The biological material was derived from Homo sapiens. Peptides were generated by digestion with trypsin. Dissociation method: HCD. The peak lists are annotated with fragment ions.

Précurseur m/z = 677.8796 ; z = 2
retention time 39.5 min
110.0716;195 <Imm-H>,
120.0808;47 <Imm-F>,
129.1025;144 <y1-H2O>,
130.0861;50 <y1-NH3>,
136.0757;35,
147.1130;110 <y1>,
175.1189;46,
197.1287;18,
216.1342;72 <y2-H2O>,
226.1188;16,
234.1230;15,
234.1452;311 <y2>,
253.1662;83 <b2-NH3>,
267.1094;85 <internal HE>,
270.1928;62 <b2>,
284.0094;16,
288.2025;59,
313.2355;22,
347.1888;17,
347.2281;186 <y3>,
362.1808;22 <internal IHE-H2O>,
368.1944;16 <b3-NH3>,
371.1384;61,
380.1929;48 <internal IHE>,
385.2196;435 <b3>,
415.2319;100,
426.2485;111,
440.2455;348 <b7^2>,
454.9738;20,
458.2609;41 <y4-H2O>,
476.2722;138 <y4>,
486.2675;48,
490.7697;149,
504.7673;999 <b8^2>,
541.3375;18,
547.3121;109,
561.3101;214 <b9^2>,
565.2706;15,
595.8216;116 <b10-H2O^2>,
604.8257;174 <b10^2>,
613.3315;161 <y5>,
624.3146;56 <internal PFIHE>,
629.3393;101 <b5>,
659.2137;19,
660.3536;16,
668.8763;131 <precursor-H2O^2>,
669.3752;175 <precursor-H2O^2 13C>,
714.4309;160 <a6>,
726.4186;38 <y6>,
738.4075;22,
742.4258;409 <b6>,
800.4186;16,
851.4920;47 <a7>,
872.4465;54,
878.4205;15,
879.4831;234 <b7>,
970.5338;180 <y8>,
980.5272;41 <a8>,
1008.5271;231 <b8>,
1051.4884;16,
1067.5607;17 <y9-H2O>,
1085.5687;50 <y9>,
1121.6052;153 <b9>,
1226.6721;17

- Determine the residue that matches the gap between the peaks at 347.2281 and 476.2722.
  That is a gap of 129.0441, so it matches glutamate (E) (residue mass 129.0426).

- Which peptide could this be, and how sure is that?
  IRDPFIHEISK
Posterior probability: 99%

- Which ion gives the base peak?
  The peak at m/z 504.7673 comes from b8^2, that is, the first 8 residues (IRDPFIHE), charge 2+.

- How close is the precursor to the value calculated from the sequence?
  Expected m/z 677.8775; deviation +3.1 ppm.

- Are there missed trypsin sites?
  missed=1; after R2.

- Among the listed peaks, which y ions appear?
  y1, y2, y3, y4, y5, y6, y8 and y9.